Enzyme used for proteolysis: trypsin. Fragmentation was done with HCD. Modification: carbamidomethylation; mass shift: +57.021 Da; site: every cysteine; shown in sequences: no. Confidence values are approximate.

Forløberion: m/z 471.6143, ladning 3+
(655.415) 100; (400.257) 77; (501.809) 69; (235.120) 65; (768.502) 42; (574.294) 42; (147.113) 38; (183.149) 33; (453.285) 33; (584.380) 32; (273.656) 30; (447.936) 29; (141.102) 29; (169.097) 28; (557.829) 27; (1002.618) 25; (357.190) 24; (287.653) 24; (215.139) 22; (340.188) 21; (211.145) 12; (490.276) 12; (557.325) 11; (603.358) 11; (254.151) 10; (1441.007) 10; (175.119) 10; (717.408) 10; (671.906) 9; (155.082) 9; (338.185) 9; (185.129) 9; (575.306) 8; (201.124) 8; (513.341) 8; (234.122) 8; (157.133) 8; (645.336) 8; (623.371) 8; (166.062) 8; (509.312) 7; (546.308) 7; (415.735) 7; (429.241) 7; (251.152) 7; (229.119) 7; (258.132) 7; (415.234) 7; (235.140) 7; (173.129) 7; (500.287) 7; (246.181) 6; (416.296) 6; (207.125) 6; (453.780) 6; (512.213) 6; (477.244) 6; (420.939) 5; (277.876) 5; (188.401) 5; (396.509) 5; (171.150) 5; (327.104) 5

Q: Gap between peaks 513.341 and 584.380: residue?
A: Measured gap 71.039 versus residue mass 71.037: a match to alanine (A).

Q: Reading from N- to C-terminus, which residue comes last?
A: Lysine [K].

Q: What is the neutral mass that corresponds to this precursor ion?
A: The m/z less the proton mass (1.00728), all multiplied by 3, is 1411.821 Da.

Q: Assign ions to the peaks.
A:
655.415,y7
400.257,y4
501.809,y10²⁺
235.120,internal-PH
768.502,y8
147.113,y1
183.149,internal-PL-CO
453.285,y9²⁺
584.380,y6
447.936,y13³⁺
141.102,a2
169.097,b2
1002.618,y10
340.188,internal-PLE
211.145,internal-PL
490.276,b5-H2O
557.325,y11-H2O²⁺
254.151,internal-PGV
155.082,internal-PG
185.129,internal-IA
513.341,y5
157.133,internal-IA-CO
645.336,b6
415.735,b8²⁺ isotope
251.152,internal-HI
415.234,b8²⁺
246.181,y2
207.125,internal-PH-CO
477.244,internal-LEPH

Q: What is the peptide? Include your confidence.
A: APLEPHIAALPGVK (very high)